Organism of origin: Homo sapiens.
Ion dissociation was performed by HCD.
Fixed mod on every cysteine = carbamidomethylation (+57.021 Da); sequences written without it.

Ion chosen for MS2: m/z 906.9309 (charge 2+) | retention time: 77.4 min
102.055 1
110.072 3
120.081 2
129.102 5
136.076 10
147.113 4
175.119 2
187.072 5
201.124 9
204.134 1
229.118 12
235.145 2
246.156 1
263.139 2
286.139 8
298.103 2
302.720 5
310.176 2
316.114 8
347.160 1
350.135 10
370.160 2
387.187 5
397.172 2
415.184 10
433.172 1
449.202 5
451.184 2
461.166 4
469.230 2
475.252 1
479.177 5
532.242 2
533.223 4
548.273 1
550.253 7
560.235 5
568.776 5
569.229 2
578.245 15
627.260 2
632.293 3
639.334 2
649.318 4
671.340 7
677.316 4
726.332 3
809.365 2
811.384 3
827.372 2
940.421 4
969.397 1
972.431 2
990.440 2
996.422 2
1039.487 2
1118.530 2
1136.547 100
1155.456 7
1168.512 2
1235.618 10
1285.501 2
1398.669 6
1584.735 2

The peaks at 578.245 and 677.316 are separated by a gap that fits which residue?
Between the peaks lies a gap of 99.071, matching valine (V), for which the residue mass is 99.068.

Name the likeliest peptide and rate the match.
VEGEYVPVEGDEVTYK (prob. 0.99)

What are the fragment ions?
mz,ion
102.055,imm. E
129.102,y1-H2O
136.076,imm. Y
147.113,y1
187.072,int. EG
201.124,a2
229.118,b2
235.145,int. YV-CO
263.139,int. YV
286.139,b3
298.103,int. EGE-H2O
310.176,y2
316.114,int. EGE
350.135,int. GEY
387.187,a4
397.172,b4-H2O
415.184,b4
449.202,int. GEYV
479.177,int. EGEY
550.253,a5
560.235,b5-H2O
568.776,y10(2+)
578.245,b5
627.260,int. PVEGDE
639.334,y5
649.318,a6
677.316,b6
811.384,y7
940.421,y8
1039.487,y9
1118.530,y10-H2O
1136.547,y10
1235.618,y11
1398.669,y12
1584.735,y14

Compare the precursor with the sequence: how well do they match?
The theoretical value, m/z 906.9305, yields a relative error of +0.4 ppm.

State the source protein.
Calcium-regulated heat-stable protein 1 (CARHSP1, Q9Y2V2), residues 95 to 110.

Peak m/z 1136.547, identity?
At m/z 1136.547: y10, corresponding to the last 10 residues (PVEGDEVTYK), charge 1+.

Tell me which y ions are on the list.
y1, y2, y5, y7, y8, y9, y10, y11, y12 and y14.